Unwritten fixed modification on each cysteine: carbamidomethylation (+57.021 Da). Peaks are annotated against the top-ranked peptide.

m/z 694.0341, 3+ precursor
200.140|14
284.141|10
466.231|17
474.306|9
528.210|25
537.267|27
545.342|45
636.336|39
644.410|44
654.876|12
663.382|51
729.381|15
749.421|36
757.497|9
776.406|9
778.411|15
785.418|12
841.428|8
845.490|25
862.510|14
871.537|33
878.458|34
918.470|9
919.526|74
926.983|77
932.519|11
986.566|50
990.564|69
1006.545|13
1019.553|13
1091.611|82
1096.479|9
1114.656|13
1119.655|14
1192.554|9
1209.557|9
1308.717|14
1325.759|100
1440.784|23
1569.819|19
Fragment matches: 474.306 is y4, 545.342 is y5 +A, 644.410 is y6 +V, 757.497 is y7 +L, 871.537 is y8 +N, 986.566 is y9 +D, 1114.656 is y10 +K, 1325.759 is y12 +PN, 663.382 is y12++, 1440.784 is y13 +D, 1569.819 is y14 +E, 785.418 is y14++, 878.458 is y15++ +W, 926.983 is y16++ +P, 1209.557 is b10, 776.406 is y14-H2O++, 918.470 is y16-NH3++, 200.140 is a2, 284.141 is internal-PW, 528.210 is internal-PWED
Ranked matches:
1. NLPWEDPNKDNLVALVSR (0.99)
Modifications: none
Calculated mass: 2079.0749 Da
Precursor mass error: +2.7 ppm
Bonds covered: 12 of 17
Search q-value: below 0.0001
Protein: Carbamoyl phosphate synthetase II (BN1205_030630, B9QN40)
Organism: Toxoplasma gondii
Residues whose order the peaks leave open: N1-L2, P7-N8, L15-R18

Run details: The study covers Homo sapiens and Toxoplasma gondii RH. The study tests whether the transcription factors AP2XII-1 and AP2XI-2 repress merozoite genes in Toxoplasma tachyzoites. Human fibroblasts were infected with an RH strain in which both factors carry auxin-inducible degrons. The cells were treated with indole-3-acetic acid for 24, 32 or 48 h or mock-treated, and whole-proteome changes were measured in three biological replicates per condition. Protease for the digest: trypsin. The instrument was Q Exactive HF.